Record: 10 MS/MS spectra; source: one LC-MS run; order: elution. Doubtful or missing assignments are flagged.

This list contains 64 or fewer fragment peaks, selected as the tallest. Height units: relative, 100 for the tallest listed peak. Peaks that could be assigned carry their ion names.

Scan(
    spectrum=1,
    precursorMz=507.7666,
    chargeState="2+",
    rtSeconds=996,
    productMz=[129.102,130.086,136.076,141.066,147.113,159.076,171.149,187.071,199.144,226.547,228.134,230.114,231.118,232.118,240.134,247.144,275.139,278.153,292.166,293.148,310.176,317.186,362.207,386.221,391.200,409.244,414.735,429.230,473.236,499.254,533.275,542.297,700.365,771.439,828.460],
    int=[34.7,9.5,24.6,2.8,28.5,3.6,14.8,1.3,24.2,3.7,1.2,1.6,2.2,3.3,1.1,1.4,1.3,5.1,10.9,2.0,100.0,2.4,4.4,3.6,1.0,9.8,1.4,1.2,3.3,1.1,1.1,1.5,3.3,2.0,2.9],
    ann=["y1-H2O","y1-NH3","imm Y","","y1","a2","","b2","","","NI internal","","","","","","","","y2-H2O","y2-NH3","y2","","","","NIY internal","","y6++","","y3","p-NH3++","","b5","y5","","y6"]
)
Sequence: GEKNIYYK, probability 99%
Elemental formula: C47H71N11O14; Source protein: ABC-type dipeptide transport system, periplasmic component (Ferpe_1462, H9UDD8); Protein positions: 224-231; Specificity: one end was not made by the enzyme

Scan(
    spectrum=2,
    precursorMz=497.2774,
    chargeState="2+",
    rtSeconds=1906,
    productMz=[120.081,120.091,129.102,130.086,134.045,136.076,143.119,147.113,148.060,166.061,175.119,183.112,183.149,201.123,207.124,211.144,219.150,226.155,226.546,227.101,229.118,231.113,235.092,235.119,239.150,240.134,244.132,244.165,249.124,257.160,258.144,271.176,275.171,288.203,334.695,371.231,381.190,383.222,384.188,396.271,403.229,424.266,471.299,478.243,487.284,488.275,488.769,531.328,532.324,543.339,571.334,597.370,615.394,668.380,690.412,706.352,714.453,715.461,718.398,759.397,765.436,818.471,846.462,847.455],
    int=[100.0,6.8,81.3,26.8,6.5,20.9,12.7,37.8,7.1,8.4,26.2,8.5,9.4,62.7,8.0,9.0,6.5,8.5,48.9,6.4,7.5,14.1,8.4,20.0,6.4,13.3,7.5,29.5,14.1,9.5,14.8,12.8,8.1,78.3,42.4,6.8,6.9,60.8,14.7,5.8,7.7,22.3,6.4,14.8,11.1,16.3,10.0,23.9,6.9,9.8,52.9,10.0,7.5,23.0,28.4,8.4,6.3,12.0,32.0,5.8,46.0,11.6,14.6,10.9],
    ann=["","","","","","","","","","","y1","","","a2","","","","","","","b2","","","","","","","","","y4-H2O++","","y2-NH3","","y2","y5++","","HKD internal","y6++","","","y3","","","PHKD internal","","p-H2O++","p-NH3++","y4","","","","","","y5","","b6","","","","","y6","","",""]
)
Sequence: DLPHKDLR, probability 99%
Elemental formula: C43H72N14O13; Source protein: Glyceraldehyde-3-phosphate dehydrogenase (Ferpe_0274, H9UA72); Protein positions: 187-194; Specificity: one end was not made by the enzyme

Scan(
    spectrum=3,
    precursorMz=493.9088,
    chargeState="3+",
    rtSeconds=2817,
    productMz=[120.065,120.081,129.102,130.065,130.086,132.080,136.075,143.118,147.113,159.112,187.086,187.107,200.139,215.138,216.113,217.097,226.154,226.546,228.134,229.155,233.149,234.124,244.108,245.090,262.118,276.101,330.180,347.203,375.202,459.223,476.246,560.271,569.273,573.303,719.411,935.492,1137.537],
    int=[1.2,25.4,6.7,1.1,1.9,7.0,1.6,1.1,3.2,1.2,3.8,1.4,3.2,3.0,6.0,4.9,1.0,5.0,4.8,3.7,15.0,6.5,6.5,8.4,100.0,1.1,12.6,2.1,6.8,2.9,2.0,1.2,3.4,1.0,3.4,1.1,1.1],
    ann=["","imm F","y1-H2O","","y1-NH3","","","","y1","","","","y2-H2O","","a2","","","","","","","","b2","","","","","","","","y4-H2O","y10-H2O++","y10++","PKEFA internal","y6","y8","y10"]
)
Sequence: GWVSDDTPKEFAK, probability 90%
Elemental formula: C67H98N16O22; Source protein: Beta-glucosidase/6-phospho-beta-glucosidase/beta-galactosidase (Ferpe_1843, H9UEF1); Protein positions: 161-173; Specificity: one end was not made by the enzyme

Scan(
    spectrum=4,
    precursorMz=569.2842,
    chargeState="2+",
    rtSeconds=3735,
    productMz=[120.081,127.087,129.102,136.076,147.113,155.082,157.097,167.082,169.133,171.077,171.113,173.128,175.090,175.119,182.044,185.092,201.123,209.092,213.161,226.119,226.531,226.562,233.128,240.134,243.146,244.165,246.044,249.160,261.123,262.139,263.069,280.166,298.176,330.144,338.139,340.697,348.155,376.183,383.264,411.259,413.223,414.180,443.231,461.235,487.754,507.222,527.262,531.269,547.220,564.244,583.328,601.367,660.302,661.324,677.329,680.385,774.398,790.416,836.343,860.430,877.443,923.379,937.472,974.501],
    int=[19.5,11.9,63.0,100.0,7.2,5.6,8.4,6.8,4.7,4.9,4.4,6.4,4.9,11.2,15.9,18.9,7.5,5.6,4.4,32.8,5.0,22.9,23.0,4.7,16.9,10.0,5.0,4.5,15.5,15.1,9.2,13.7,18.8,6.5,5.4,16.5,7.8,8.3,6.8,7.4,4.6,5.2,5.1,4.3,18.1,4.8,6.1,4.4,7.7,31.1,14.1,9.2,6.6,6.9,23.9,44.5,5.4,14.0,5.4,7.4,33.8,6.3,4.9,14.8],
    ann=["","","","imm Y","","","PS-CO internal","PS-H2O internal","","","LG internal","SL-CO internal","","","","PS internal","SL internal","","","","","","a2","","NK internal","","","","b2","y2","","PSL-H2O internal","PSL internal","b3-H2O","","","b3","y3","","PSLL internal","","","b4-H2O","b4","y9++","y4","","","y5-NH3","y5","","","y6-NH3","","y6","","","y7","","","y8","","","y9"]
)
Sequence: YPSLLGMNKD, probability 99%
Elemental formula: C50H80N12O16S; Source protein: ABC-type dipeptide transport system, periplasmic component (Ferpe_1462, H9UDD8); Protein positions: 54-63; Specificity: one end was not made by the enzyme

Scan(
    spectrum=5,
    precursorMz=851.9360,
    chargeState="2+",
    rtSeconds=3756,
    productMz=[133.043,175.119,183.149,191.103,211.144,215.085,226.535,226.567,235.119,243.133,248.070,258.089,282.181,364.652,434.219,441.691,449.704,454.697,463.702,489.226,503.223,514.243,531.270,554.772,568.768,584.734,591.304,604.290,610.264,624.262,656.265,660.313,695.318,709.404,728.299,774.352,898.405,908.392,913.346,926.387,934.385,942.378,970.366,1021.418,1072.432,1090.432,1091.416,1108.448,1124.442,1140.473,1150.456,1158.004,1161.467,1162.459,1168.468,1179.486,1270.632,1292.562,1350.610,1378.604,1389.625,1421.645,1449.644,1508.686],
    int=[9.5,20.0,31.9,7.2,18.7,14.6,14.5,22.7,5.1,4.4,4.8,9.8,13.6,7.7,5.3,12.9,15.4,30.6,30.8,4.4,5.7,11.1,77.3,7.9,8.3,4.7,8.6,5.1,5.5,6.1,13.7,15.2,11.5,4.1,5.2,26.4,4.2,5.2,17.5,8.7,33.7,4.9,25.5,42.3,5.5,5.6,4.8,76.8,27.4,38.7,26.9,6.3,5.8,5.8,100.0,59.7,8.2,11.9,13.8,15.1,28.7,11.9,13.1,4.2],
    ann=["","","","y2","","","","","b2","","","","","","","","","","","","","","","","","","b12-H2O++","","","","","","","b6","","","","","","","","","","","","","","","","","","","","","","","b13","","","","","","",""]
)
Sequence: HPVYVLTSSGTGALETA, probability 50%

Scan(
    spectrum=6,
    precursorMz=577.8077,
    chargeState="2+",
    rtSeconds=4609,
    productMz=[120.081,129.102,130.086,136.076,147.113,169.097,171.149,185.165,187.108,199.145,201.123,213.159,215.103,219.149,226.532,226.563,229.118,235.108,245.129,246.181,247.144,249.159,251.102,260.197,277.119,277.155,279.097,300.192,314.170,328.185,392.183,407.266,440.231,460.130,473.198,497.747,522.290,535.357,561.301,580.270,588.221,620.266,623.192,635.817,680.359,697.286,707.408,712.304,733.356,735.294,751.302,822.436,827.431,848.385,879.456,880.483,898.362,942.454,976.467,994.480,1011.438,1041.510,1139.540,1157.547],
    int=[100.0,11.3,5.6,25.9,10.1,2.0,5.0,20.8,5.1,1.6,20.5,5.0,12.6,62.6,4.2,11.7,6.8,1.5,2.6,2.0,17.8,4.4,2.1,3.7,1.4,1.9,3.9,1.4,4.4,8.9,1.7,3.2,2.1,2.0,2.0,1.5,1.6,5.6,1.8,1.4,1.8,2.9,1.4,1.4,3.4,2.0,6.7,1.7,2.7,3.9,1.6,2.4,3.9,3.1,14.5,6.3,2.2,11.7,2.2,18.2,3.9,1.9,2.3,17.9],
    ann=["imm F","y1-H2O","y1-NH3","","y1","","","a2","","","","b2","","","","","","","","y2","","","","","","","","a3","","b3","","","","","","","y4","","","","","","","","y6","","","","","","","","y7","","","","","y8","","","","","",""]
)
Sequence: LVDFGTFEVK, probability 95%
Elemental formula: C55H83N11O16; Source protein: Bacterial nucleoid DNA-binding protein (Ferpe_0009, H9U9H9); Protein positions: 44-53; Specificity: one end was not made by the enzyme

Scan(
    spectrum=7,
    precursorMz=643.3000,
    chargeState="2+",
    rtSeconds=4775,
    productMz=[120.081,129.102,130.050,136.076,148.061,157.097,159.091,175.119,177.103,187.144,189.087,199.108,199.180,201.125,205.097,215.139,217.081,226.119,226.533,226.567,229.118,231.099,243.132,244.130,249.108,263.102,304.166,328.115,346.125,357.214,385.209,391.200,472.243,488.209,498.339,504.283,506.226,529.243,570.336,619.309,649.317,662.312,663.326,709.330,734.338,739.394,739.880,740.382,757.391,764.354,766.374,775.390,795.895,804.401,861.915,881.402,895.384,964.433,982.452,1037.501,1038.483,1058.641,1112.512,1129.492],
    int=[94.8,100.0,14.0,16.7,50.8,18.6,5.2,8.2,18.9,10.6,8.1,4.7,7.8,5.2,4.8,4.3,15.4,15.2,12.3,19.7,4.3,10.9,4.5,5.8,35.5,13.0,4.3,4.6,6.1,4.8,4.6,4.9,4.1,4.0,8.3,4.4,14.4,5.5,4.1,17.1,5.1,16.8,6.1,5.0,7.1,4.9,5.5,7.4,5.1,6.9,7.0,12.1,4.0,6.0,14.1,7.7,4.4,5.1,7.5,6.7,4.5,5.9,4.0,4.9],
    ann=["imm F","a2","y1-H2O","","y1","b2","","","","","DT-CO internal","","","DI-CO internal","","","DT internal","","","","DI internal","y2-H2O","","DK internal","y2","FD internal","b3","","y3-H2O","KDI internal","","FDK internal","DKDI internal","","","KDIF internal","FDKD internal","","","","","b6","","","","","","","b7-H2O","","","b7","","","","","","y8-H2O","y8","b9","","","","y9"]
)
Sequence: GVFDKDIFDTE, probability 99%
Elemental formula: C58H84N12O21; Source protein: Anti-sigma regulatory factor (Ser/Thr protein kinase) (Ferpe_1366, H9UD49); Protein positions: 31-41; Specificity: one end was not made by the enzyme

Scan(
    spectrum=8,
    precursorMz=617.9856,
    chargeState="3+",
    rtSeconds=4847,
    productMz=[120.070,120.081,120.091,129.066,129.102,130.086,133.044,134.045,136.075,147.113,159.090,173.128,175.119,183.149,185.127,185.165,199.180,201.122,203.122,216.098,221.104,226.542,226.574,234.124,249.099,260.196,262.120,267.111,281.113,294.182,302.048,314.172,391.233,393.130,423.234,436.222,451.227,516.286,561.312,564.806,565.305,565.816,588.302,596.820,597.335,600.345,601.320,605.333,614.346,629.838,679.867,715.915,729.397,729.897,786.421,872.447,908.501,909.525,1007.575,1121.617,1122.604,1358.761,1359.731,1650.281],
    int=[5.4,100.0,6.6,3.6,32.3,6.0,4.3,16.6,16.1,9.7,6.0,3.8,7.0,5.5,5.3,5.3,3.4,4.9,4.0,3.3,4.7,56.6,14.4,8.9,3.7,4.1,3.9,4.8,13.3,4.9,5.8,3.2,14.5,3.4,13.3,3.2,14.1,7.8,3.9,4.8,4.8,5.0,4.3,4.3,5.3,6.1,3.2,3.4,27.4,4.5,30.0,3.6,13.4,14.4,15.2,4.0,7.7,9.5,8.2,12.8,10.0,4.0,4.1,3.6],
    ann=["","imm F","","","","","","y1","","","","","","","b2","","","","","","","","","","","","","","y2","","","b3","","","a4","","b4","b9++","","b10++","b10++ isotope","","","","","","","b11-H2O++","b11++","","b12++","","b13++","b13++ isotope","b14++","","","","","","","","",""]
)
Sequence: IAEHPDVRLPVMVNFD, probability 99%
Elemental formula: C83H130N22O24S; Source protein: Pyruvate synthase subunit PorA (Ferpe_1201, H9UCP6); Protein positions: 153-168; Specificity: one end was not made by the enzyme

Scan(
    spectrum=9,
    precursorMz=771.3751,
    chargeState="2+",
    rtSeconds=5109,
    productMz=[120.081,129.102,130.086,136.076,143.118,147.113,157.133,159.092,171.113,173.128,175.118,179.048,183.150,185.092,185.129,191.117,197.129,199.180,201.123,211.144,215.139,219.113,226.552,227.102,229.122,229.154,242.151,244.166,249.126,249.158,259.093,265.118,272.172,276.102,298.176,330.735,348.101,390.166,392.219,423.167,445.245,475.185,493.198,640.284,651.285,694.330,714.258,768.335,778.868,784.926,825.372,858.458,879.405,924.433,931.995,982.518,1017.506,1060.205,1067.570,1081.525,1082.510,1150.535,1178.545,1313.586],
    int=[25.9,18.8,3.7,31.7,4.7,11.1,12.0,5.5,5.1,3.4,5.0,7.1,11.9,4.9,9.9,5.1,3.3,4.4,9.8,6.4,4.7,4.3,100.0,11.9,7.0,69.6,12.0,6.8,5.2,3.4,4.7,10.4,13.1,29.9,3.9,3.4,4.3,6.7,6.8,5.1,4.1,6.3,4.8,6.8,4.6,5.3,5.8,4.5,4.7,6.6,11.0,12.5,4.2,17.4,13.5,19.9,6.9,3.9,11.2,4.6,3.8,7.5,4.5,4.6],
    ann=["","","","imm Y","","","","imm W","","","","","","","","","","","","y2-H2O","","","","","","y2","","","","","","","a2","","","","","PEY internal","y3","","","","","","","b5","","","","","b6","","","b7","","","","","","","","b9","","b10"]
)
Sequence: WLEQHMVPEYPL, probability 60%

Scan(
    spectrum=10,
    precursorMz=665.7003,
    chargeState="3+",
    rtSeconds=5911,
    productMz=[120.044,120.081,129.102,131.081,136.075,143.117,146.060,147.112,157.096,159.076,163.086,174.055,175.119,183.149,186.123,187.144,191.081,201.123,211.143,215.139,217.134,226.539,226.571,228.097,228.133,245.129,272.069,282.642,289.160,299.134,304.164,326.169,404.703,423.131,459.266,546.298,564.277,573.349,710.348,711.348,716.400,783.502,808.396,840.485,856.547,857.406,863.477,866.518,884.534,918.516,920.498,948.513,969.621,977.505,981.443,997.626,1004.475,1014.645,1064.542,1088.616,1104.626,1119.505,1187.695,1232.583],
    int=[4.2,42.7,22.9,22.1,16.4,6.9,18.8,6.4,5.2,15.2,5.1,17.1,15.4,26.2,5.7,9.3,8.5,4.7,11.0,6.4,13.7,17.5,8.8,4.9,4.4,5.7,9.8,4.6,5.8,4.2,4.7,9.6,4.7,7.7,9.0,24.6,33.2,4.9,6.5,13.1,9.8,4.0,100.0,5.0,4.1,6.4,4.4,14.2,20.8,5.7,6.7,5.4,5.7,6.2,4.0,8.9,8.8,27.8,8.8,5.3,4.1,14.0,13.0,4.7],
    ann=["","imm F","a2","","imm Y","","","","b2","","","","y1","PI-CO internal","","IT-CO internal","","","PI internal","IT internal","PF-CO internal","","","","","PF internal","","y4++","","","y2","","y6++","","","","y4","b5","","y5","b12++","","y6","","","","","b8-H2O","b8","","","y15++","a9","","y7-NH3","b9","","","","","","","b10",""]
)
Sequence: VGLFRPITLW(+3.99)PFPYER, probability 90%
Elemental formula: C98H143N23O22; Source protein: 2-oxoacid:ferredoxin oxidoreductase, alpha subunit (Ferpe_0349, H9UAE7); Protein positions: 277-292

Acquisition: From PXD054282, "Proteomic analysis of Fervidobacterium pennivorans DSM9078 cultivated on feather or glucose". Origin (species): Fervidobacterium pennivorans DSM 9078. The proteins underwent trypsin digestion. MS instrument: Orbitrap Exploris 480.